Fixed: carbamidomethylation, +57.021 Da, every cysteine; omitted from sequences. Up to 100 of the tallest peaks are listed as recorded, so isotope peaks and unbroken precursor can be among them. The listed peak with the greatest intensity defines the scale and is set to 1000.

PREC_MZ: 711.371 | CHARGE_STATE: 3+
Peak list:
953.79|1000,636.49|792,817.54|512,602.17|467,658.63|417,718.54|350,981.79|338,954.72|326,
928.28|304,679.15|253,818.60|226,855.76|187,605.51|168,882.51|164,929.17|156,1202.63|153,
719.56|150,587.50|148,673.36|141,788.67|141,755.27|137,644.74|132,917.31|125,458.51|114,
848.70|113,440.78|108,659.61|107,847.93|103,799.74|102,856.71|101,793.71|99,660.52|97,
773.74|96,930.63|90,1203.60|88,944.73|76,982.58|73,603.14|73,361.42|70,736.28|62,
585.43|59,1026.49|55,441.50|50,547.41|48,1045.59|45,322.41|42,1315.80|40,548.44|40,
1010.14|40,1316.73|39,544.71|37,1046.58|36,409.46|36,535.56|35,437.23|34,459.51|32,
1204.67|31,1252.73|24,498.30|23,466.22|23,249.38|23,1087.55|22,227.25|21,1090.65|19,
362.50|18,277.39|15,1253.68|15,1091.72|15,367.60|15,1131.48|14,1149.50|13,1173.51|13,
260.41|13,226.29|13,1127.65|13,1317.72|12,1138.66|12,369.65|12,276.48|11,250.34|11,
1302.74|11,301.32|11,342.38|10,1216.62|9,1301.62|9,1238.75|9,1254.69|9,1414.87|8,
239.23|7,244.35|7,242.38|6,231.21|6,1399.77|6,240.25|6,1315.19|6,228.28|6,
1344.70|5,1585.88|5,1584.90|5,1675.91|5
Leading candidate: AVEEQMVATKDIVMEPTIK, very high
Mods: none
Theoretical neutral mass: 2131.0905 Da
Matched intensity: 44%
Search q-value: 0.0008
Measured neutral mass: 2131.091 Da
Residues the ladder does not order: A1-V2, E4-Q5, M6-V7, A8-K10, T17-K19
Fragment annotation: y7 at 817.54 | b11++ at 602.17 | b12++ at 658.63 | y6 at 718.54 | y17++ at 981.79 | b17-H2O++ at 928.28 | y7 M+1 at 818.60 | b11 at 1202.63 | y6 M+1 at 719.56 | y5 at 587.50 | y12++ at 673.36 | y14++ at 788.67 | y16++ at 917.31 | y4 at 458.51 | b14++ at 773.74 | y8 at 930.63 | b11 M+1 at 1203.60 | y3 at 361.42 | y9 at 1045.59 | b12 at 1315.80 | b12 M+1 at 1316.73 | y9 M+1 at 1046.58 | y7++ at 409.46 | b10-H2O++ at 535.56 | y4 M+1 at 459.51 | b10 at 1087.55 | y3 M+1 at 362.50 | b13 at 1414.87

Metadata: The sample is from Gallus gallus. Protease: trypsin. Instrument: LTQ Orbitrap Velos. MS2 resolution: low (0.5 m/z tolerance).